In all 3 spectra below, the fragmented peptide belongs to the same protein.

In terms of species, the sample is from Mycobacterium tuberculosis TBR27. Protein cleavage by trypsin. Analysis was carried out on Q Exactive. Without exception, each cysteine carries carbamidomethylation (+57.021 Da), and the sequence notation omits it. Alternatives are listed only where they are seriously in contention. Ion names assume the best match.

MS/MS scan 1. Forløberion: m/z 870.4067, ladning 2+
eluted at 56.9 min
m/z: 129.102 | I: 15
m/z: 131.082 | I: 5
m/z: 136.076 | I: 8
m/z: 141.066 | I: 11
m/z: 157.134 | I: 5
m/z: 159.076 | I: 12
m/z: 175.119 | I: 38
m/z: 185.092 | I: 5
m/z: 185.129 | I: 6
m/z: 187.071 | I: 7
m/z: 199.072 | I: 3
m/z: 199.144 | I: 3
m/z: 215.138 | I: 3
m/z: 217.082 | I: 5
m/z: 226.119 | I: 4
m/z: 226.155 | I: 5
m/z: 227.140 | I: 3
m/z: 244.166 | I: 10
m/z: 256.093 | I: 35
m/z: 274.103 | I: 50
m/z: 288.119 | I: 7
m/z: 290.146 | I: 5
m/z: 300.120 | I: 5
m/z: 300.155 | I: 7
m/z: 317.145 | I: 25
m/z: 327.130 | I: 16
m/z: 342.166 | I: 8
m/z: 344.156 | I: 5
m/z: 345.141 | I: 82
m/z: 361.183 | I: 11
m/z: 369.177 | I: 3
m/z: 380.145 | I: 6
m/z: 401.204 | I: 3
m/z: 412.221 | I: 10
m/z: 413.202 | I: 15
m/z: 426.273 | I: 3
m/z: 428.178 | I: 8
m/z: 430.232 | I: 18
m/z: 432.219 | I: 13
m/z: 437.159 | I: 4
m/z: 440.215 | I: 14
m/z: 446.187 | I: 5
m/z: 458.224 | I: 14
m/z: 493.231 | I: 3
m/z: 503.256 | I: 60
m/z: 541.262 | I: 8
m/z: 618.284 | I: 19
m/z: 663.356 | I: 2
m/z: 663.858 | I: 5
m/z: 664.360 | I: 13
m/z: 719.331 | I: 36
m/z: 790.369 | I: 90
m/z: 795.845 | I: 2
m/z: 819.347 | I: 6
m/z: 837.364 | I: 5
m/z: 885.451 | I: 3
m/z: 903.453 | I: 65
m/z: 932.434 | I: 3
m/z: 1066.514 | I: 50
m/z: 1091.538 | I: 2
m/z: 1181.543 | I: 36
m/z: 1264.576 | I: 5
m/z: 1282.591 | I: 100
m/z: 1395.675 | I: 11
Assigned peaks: 175.119 = y1, 290.146 = y2, 361.183 = y3, 432.219 = y4, 503.256 = y5, 618.284 = y6, 719.331 = y7, 790.369 = y8, 903.453 = y9, 1066.514 = y10, 1181.543 = y11, 1282.591 = y12, 1395.675 = y13, 159.076 = b2, 274.103 = b3, 345.141 = b4, 458.224 = b5, 837.364 = b8, 344.156 = y3-NH3, 1264.576 = y12-H2O, 141.066 = b2-H2O, 256.093 = b3-H2O, 327.130 = b4-H2O, 440.215 = b5-H2O, 541.262 = b6-H2O, 819.347 = b8-H2O, 932.434 = b9-H2O, 131.082 = a2, 317.145 = a4, 430.232 = a5, 157.134 = internal-AI-CO, 185.129 = internal-AI, 187.071 = internal-DA, 199.072 = internal-TD-H2O, 215.138 = internal-IT, 217.082 = internal-TD, 288.119 = internal-TDA, 300.155 = internal-DAI, 380.145 = internal-TDY, 401.204 = internal-TDAI, 493.231 = internal-ITDY, 136.076 = imm Y
Likeliest peptide: GTDAITDYLATDAAADR
Assignment confidence: 0.99

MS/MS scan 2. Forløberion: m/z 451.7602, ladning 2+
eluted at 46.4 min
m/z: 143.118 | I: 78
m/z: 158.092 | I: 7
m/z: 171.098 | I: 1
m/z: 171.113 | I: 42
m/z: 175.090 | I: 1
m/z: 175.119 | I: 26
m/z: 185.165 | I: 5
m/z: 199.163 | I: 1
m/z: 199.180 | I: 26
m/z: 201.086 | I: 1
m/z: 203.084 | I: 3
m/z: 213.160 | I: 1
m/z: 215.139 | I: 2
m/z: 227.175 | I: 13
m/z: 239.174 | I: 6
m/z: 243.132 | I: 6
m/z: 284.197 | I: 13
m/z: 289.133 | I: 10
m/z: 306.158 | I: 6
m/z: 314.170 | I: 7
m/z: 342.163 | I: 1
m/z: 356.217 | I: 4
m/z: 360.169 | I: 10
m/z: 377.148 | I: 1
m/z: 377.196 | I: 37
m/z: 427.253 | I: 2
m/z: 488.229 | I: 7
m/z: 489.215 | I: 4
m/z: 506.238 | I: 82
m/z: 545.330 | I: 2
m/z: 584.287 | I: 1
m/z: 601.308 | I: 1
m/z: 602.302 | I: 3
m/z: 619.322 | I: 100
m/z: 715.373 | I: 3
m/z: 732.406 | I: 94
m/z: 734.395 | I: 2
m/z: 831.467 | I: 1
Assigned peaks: 175.119 = y1, 306.158 = y2, 377.196 = y3, 506.238 = y4, 619.322 = y5, 732.406 = y6, 831.467 = y7, 171.113 = b2, 284.197 = b3, 158.092 = y1-NH3, 289.133 = y2-NH3, 360.169 = y3-NH3, 488.229 = y4-H2O, 489.215 = y4-NH3, 601.308 = y5-H2O, 602.302 = y5-NH3, 715.373 = y6-NH3, 143.118 = a2, 175.090 = internal-AM-CO, 185.165 = internal-VI-CO, 199.180 = internal-IL-CO, 201.086 = internal-EA, 203.084 = internal-AM, 213.160 = internal-VI, 215.139 = internal-LE-CO, 227.175 = internal-IL, 243.132 = internal-LE, 314.170 = internal-LEA, 356.217 = internal-ILE, 427.253 = internal-ILEA
Likeliest peptide: AVILEAMR
Assignment confidence: 0.99

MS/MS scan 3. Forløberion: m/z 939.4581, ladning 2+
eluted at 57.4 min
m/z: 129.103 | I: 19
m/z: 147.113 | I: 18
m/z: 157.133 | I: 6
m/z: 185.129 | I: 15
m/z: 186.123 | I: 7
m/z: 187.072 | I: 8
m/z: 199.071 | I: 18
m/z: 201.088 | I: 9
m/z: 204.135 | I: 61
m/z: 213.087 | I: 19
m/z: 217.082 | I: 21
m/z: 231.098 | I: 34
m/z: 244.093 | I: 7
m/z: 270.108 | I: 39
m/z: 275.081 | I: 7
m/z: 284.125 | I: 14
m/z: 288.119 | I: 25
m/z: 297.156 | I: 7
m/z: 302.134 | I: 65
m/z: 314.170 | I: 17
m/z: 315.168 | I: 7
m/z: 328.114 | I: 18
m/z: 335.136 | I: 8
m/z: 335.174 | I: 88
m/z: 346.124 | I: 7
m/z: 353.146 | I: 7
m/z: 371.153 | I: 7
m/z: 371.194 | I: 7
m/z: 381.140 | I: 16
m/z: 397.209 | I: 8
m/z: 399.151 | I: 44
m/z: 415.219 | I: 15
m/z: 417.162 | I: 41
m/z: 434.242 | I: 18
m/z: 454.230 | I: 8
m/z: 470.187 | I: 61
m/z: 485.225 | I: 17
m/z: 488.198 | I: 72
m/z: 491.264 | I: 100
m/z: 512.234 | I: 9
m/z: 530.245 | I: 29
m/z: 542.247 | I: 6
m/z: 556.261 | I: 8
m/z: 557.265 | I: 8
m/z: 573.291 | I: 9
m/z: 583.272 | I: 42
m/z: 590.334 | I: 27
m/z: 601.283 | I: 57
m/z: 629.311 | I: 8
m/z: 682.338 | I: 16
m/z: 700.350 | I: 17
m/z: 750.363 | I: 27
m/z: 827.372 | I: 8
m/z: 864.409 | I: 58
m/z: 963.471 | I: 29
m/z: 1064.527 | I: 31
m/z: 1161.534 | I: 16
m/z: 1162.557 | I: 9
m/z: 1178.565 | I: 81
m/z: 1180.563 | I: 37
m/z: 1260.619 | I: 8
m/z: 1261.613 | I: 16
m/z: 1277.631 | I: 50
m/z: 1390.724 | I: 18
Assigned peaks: 147.113 = y1, 204.135 = y2, 335.174 = y3, 434.242 = y4, 491.264 = y5, 590.334 = y6, 750.363 = y7, 864.409 = y8, 963.471 = y9, 1064.527 = y10, 1178.565 = y11, 1277.631 = y12, 1390.724 = y13, 187.072 = b2, 288.119 = b3, 417.162 = b4, 488.198 = b5, 601.283 = b6, 700.350 = b7, 129.103 = y1-H2O, 186.123 = y2-H2O, 1161.534 = y11-NH3, 1260.619 = y12-NH3, 270.108 = b3-H2O, 399.151 = b4-H2O, 470.187 = b5-H2O, 583.272 = b6-H2O, 682.338 = b7-H2O, 573.291 = a6, 157.133 = internal-AL-CO, 185.129 = internal-AL, 199.071 = internal-DT-H2O, 201.088 = internal-EA, 213.087 = internal-TE-H2O, 217.082 = internal-DT, 231.098 = internal-TE, 275.081 = internal-NC, 284.125 = internal-TEA-H2O, 297.156 = internal-VNT-H2O, 302.134 = internal-TEA, 314.170 = internal-EAL, 315.168 = internal-VNT, 328.114 = internal-DTE-H2O, 346.124 = internal-DTE, 415.219 = internal-TEAL, 1162.557 = y11-NH3 M+1
Likeliest peptide: ADTEALVNTVNCVGVMGK
Assignment confidence: 0.99

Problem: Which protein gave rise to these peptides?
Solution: DNA ADP-ribosyl glycohydrolase (darG, O53605).

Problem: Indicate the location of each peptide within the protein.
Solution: ADTEALVNTVNCVGVMGK (12-29), AVILEAMR (169-176), GTDAITDYLATDAAADR (263-279).

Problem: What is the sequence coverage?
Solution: Coverage = 43/352 residues = 12%.